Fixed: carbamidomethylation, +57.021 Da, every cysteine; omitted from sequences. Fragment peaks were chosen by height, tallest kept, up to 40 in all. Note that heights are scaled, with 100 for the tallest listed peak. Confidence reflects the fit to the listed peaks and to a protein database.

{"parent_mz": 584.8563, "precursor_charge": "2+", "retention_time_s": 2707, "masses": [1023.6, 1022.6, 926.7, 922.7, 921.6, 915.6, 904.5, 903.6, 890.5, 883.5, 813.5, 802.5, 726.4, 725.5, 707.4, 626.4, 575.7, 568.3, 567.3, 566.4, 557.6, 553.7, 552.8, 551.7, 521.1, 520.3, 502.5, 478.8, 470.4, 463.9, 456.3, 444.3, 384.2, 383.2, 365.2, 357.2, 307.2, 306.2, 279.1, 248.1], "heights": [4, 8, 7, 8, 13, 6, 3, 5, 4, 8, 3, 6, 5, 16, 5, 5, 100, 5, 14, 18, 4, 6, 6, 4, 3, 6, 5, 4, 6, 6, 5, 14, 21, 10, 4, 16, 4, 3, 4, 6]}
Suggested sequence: EILNRVPVTK, 99%
Mods: none; Chemical formula: C52H93N15O15; Bonds covered: 8 of 9; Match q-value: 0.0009; Order taken from the database: P7-V8
Matched peaks:
ion	m/z
y(2)	248.1
y(4)	444.3
y(8)^2+	463.9
b(4)	470.4
y(9)^2+	520.3
precursor-18^2+	575.7
b(5)	626.4
b(6)-18	707.4
b(6)	725.5
b(6) isotope	726.4
y(7)	813.5
b(8)-18	903.6
b(8)	921.6
b(8) isotope	922.7
y(8)	926.7
b(9)	1022.6
b(9) isotope	1023.6

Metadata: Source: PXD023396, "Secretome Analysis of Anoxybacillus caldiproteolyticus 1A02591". The origin of the sample is Thermaerobacillus caldiproteolyticus. Sample conditions: strain: 1A02591; material: culture supernatant (secretome); medium: casein medium (0.3% casein, 0.2% yeast extract, artificial seawater, pH 7.5); time: 12 h growth at 55°C; extract: TCA/acetone precipitated proteins, trypsin digest; genome: JAEILW000000000. The enzyme used for digestion was trypsin. Mass spectrometer LTQ Orbitrap Elite, fragmentation CID. Low-resolution MS/MS; allow 0.5 m/z on fragment masses.